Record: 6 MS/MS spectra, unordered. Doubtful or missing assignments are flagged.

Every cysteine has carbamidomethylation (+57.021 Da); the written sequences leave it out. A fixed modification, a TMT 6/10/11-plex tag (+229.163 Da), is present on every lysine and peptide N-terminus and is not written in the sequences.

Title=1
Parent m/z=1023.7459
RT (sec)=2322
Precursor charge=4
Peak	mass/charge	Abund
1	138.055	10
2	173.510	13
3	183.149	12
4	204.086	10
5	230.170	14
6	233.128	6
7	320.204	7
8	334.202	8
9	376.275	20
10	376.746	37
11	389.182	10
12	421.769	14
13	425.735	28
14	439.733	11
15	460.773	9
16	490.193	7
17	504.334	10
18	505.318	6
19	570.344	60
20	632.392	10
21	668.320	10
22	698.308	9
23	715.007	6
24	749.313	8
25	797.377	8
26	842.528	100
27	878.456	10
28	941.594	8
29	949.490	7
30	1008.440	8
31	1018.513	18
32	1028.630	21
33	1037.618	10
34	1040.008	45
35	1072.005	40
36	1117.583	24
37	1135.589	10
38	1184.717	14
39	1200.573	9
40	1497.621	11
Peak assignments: 376.28: y1 +K, 505.32: y2 +E, 1072.01: y15 2+, 715.01: y15 3+, 1200.57: y18 2+ +GTV, 668.32: b4, 878.46: b6 +PI, 949.49: b7 +A, 1135.59: b9 +SV, 1040.01: y15-CH4SO 2+, 570.34: b4-H3PO4, 1018.51: b8-H2O, 1037.62: b9-H3PO4, 1117.58: b9-H2O, 230.17: tag ion
Interpretation: TVGT(ph)PIASVPGSTNTGTVPGSEKDSDSM(ox)ETEEK 0.80; else T(ph)VGTPIASVPGSTNTGTVPGSEKDSDSM(ox)ETEEK 0.10

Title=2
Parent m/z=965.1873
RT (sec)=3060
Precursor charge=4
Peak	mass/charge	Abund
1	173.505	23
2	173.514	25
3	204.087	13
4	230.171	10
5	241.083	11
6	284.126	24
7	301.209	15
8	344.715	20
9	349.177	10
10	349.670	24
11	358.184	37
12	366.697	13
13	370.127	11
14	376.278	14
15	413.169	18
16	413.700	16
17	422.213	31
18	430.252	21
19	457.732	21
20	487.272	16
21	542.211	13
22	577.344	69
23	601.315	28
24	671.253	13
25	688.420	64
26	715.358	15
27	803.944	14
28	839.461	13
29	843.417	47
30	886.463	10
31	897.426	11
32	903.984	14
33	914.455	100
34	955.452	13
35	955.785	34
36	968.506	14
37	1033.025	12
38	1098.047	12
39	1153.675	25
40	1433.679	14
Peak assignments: 376.28: y1 +K, 688.42: y4 +PSQ, 344.72: y4 2+, 1153.68: y9, 577.34: y9 2+, 301.21: b1 +A, 430.25: b2 +E, 487.27: b3 +G, 601.32: b4 +N, 715.36: b5 +N, 843.42: b6 +Q, 914.46: b7 +A, 897.43: b7-NH3, 886.46: a7, 284.13: internal PGE, 413.17: internal PGEE, 542.21: internal PGEEE, 671.25: internal PGEEEE, 230.17: tag ion
Interpretation: AEGNNQAPGEEEEEEEEAT(ph)NTHPPASLPSQK 0.50; else AEGNNQAPGEEEEEEEEATNT(ph)HPPASLPSQK 0.35

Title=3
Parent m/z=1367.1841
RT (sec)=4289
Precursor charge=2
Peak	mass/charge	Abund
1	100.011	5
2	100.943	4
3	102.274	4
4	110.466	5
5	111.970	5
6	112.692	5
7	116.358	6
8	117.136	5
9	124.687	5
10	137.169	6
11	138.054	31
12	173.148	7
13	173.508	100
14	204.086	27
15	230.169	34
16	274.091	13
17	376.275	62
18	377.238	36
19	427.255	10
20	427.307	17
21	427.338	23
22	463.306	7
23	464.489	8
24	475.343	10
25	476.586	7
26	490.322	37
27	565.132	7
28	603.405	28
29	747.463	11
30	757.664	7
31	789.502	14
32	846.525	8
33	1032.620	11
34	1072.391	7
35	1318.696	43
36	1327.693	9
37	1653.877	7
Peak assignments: 376.28: y1 +K, 475.34: y2 +V, 789.50: y5 +SNL, 377.24: b1 +F, 490.32: b2 +I, 603.41: b3 +I, 747.46: b5 +GS, 846.53: b6 +V, 230.17: tag ion
Interpretation: FIIGSVS(ph)EDNSEDEISNLVK 0.70; else FIIGSVSEDNS(ph)EDEISNLVK 0.20

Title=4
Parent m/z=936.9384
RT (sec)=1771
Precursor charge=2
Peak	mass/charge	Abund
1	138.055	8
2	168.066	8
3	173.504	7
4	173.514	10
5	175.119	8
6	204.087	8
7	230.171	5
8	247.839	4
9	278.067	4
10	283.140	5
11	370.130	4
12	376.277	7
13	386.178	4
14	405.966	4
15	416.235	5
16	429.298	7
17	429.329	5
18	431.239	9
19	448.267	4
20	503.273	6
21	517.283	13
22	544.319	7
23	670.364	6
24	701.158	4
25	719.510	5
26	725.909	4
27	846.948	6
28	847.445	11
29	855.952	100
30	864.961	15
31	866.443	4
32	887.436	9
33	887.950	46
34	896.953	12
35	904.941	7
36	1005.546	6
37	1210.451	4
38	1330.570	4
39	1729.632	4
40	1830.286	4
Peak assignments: 175.12: y1 +R, 431.24: y4 +GQA, 544.32: y5 +I, 416.24: b2 +GE, 517.28: b3 +T, 887.95: precursor-H3PO4 2+, 904.94: precursor-CH4SO 2+, 230.17: tag ion
Interpretation: GETPVNS(ph)TM(ox)SIGQAR 0.45; else GETPVNSTM(ox)S(ph)IGQAR 0.25; else GETPVNST(ph)M(ox)SIGQAR 0.15

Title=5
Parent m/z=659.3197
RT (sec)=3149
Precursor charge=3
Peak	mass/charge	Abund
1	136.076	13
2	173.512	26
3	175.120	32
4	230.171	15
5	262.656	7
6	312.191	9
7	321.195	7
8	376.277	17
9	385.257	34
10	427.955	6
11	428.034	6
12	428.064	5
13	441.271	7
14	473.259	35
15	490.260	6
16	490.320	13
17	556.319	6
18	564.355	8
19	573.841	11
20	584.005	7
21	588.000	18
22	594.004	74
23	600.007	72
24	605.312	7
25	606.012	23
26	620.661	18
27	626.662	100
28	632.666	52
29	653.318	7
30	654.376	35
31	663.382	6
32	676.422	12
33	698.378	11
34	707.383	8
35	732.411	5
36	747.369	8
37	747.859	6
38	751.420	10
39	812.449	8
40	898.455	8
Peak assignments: 175.12: y1 +R, 385.26: y3 +PI, 490.26: y8 2+, 605.31: y10 2+ +TE, 441.27: y8-H3PO4 2+, 556.32: y10-H3PO4 2+, 654.38: y12-H3PO4 2+, 473.26: b3-H3PO4, 747.37: b12-H3PO4 2+, 626.66: precursor-H3PO4 3+, 653.32: precursor-H2O 3+, 230.17: tag ion
Interpretation: SSS(ph)PVTELASRS(ph)PIR 0.60; else S(ph)SSPVTELASRS(ph)PIR 0.10; else SSS(ph)PVTELAS(ph)RSPIR 0.10; else SS(ph)SPVTELASRS(ph)PIR 0.05; else another sequence or form 0.15

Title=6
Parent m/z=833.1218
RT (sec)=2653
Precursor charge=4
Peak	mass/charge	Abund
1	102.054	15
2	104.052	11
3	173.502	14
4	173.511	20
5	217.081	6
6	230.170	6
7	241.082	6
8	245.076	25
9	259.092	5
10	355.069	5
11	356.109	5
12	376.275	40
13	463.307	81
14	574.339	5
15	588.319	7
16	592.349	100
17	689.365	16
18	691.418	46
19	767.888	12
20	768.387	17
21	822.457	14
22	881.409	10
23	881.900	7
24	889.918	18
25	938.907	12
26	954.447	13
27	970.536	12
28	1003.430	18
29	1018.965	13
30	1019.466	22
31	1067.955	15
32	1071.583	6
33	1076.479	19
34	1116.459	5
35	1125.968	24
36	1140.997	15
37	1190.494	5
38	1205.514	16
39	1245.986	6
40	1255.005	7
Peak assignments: 376.28: y1 +K, 463.31: y2 +S, 592.35: y3 +E, 691.42: y4 +V, 822.46: y5 +M, 588.32: b3 +ETQ, 689.37: b4 +T, 970.54: b7 +PLA, 1071.58: b8 +T, 938.91: b14 2+, 1003.43: b15 2+ +E, 1067.96: b16 2+ +E, 574.34: y3-H2O, 767.89: b12-H3PO4 2+, 889.92: b14-H3PO4 2+, 954.45: b15-H3PO4 2+, 1018.97: b16-H3PO4 2+, 1076.48: b17-H3PO4 2+, 1116.46: b17-H2O 2+, 1141.00: b18-H3PO4 2+, 1205.51: b19-H3PO4 2+, 1245.99: b19-NH3 2+, 217.08: internal ES, 241.08: internal EE-H2O, 245.08: internal ED, 259.09: internal EE, 102.05: immonium E, 104.05: immonium M, 230.17: tag ion, 768.39: b12-H3PO4 2+ isotope, 1019.47: b16-H3PO4 2+ isotope
Interpretation: ETQTPLATHQS(ph)EEDEEDEEMVESK 0.95

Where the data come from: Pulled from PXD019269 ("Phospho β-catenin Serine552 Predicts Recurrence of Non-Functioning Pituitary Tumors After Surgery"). The specimen is from Homo sapiens. Phosphoproteomic comparison of non-functioning pituitary neuroendocrine tumours grouped as non-invasive/non-recurrent, invasive and recurrent, aiming to find phosphorylation markers of recurrence after surgery. Tumour lysates were pooled per subgroup, TMT 4-plex labelled, combined, fractionated into 12 fractions and each fraction run in duplicate. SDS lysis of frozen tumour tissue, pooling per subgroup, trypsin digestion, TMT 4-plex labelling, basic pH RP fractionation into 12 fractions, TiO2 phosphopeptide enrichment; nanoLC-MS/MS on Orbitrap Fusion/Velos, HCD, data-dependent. The protein sample was treated with trypsin for digestion. Fragmentation used: HCD.